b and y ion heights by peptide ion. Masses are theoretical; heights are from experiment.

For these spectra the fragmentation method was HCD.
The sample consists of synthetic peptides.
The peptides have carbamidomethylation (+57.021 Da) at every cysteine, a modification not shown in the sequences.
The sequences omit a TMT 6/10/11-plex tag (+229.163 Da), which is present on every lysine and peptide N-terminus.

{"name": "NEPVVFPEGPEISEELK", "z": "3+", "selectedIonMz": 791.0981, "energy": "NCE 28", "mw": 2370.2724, "m_z": [915.514, 768.445, 834.477, 728.890, 376.276, 489.360, 618.402, 669.377, 747.445, 1141.609, 1198.631, 587.332, 802.424, 947.561, 1173.656, 1456.773, 473.256, 615.843, 1230.678, 1424.726, 1359.720, 570.308, 680.364, 1076.604, 344.213], "I": [100, 67, 64, 51, 33, 27, 23, 22, 20, 19, 17, 15, 14, 13, 12, 11, 10, 10, 7, 4, 3, 2, 2, 2, 1], "ion": ["b6", "b5", "y5", "y11++", "y1", "y2", "y3", "b4", "y4", "b8", "b9", "y8++", "y12++", "y6", "y8", "y11", "b2", "y9++", "y9", "b11", "y10", "b3", "y10++", "y7", "b1"]}

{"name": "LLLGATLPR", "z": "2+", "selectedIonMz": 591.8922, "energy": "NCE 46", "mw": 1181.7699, "m_z": [343.254, 626.444, 456.338, 697.481, 272.172, 175.119, 569.422, 798.529, 840.530, 727.446, 614.362, 385.256, 486.303, 557.341, 911.613], "I": [100, 83, 75, 65, 60, 46, 37, 32, 26, 25, 23, 13, 7, 5, 1], "ion": ["b1", "b4", "b2", "b5", "y2", "y1", "b3", "b6", "y8", "y7", "y6", "y3", "y4", "y5", "b7"]}

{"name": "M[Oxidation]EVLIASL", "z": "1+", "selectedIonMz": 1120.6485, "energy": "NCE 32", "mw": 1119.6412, "m_z": [718.401, 605.317, 831.485, 506.248, 902.522, 377.206, 989.554, 219.134, 403.255], "I": [100, 72, 64, 42, 34, 14, 10, 1, 1], "ion": ["b4", "b3", "b5", "b2", "b6", "b1", "b7", "y2", "y4"]}

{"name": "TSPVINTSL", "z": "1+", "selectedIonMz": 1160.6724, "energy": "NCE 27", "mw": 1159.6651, "m_z": [727.455, 614.371, 841.498, 418.250, 942.546, 1029.578, 743.430, 331.218, 830.462, 547.309, 434.225, 515.303], "I": [100, 70, 53, 47, 47, 35, 27, 16, 15, 3, 2, 1], "ion": ["b5", "b4", "b6", "b2", "b7", "b8", "y7", "b1", "y8", "y5", "y4", "b3"]}

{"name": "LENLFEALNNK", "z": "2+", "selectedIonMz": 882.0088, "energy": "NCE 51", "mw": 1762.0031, "m_z": [472.297, 586.340, 343.254, 699.424, 376.276, 846.492, 490.319, 975.535, 604.362, 717.446, 1046.572, 788.483], "I": [100, 97, 87, 32, 23, 13, 12, 10, 7, 2, 2, 1], "ion": ["b2", "b3", "b1", "b4", "y1", "b5", "y2", "b6", "y3", "y4", "b7", "y5"]}

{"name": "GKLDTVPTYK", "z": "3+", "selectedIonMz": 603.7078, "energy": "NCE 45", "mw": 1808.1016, "m_z": [436.784, 737.440, 376.276, 539.339, 872.561, 487.308, 640.387, 644.450, 973.608, 322.728, 287.192, 536.842, 379.270, 757.534, 836.508, 937.556, 1072.677], "I": [100, 37, 28, 24, 22, 20, 19, 6, 6, 5, 4, 4, 3, 2, 2, 2, 1], "ion": ["b4++", "y4", "y1", "y2", "b4", "b5++", "y3", "b2", "b5", "b2++", "b1", "b6++", "b3++", "b3", "y5", "y6", "b6"]}

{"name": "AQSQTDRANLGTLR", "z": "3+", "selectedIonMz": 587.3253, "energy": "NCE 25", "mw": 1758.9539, "m_z": [450.772, 175.119, 793.428, 736.886, 508.770, 860.431, 601.310, 446.272, 686.363, 301.207, 429.266, 644.357, 657.852, 744.436, 559.356, 673.399, 516.298, 508.286, 666.355, 730.384, 288.203], "I": [100, 65, 33, 32, 28, 24, 18, 17, 17, 12, 12, 11, 11, 11, 8, 8, 7, 6, 6, 6, 5], "ion": ["y8++", "y1", "b13++", "b12++", "b7++", "b6", "b9++", "y4", "b11++", "b1", "b2", "b4", "b10++", "y7", "y5", "y6", "b3", "y9++", "y12++", "y13++", "y2"]}

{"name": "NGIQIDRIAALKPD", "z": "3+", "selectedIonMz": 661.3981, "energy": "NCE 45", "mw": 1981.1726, "m_z": [514.319, 642.377, 401.235, 231.098, 870.488, 344.213, 755.461, 513.798, 556.853, 588.355, 605.859, 641.377, 843.514, 956.598, 697.919, 772.477, 1394.832, 701.440, 819.991, 1210.711, 134.045], "I": [100, 96, 77, 62, 38, 33, 27, 25, 25, 25, 23, 17, 16, 16, 14, 13, 12, 11, 9, 9, 4], "ion": ["b3", "b4", "b2", "y2", "b6", "b1", "b5", "b7++", "y8++", "y3", "b9++", "b10++", "y6", "y7", "b11++", "y5", "b11", "y4", "y13++", "b9", "y1"]}